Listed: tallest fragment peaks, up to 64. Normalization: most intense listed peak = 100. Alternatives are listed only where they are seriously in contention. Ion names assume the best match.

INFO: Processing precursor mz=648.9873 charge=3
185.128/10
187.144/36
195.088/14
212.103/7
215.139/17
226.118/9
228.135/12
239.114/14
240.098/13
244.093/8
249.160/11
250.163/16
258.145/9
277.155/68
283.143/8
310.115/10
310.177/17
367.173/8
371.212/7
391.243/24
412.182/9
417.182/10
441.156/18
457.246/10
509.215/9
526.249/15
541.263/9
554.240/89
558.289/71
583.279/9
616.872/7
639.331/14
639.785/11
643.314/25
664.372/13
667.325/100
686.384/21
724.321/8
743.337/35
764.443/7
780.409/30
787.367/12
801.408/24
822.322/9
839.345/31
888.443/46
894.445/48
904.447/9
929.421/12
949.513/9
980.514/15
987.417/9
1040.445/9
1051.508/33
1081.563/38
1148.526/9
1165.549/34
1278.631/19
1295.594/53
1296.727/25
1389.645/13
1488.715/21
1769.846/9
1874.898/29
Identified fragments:
667.325 b(6)
554.240 b(5)
558.289 y(5)
894.445 b(8)
888.443 y(8)
1165.549 y(10)
1051.508 y(9)
780.409 b(7)
643.314 prec-17^3+
801.408 y(7)
686.384 y(6)
1278.631 y(11)
441.156 b(4)
526.249 a(5)
195.088 b(2)
639.331 a(6)
228.135 internal-LN
310.115 b(3)
417.182 internal-GDML
258.145 y(2)-18
541.263 y(5)-17
412.182 internal-PANE
1148.526 y(10)-17
904.447 y(16)^2+
583.279 y(10)^2+
283.143 internal-PAN
244.093 internal-NE
Peptide: HGDMLILNYSDKPANEK
Probability: 0.99
Modified residues: none | Molecular formula: C84H133N23O28S | Calculated mass: 1943.9411 Da | Precursor mass error: -0.5 ppm | Backbone bonds with an ion: 12 of 16 | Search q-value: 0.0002 | Source protein: Nuclear protein localization protein 4 (NPL4, P33755) | Protein's organism: Saccharomyces cerevisiae | Measured neutral mass: 1943.940 Da | Order not shown by the fragments: P13-K17

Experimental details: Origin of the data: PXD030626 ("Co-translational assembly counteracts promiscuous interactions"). Species of origin: Saccharomyces cerevisiae. Sample details: material: affinity pull-down eluate. The digesting enzyme was trypsin. Instrument: Orbitrap Fusion Lumos. The software merged each recognised isotope cluster into one peak at charge 1.